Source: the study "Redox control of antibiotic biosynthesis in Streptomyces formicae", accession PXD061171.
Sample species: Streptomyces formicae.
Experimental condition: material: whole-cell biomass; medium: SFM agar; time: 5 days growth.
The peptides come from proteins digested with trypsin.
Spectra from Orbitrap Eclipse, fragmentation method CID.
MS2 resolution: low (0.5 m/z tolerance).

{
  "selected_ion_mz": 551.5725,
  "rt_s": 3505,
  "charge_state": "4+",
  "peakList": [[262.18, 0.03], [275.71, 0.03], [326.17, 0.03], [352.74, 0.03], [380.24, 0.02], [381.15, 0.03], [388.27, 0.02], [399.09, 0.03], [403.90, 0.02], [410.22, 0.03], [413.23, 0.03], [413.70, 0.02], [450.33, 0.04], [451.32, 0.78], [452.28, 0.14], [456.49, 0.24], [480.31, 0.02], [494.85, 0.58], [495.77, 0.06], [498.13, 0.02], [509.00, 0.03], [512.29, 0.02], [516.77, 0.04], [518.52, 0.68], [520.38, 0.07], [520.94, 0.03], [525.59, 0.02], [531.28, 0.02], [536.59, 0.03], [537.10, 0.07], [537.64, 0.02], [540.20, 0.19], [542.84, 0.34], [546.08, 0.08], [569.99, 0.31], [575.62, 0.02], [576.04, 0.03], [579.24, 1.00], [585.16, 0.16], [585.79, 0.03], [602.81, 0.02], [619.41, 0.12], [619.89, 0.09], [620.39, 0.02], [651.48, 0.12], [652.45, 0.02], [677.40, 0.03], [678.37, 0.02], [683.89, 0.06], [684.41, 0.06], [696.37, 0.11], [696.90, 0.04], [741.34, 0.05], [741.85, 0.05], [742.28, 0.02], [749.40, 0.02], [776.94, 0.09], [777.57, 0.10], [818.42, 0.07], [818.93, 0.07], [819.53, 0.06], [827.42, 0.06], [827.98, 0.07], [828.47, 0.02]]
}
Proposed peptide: [TMTpro]-ARELGAHVVEDATVK[TMTpro]
Est. probability: 0.99
Other contenders: nothing close
Molecular formula: C84[13C]14H165N23[15N]4O29
Matched intensity: 48%
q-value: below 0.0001
Species: Streptomyces formicae
Observed mass: 2202.261 Da
Stretches of unproven order: A1-V8, T13-V14
Ions assigned: 451.32: y(1), 452.28: y(1) isotope, 456.49: b(10)+++, 494.85: b(11)+++, 518.52: b(12)+++, 569.99: b(8)++, 585.16: b(14)+++, 619.41: b(9)++, 651.48: y(3) or y(9)++, 776.94: b(12)++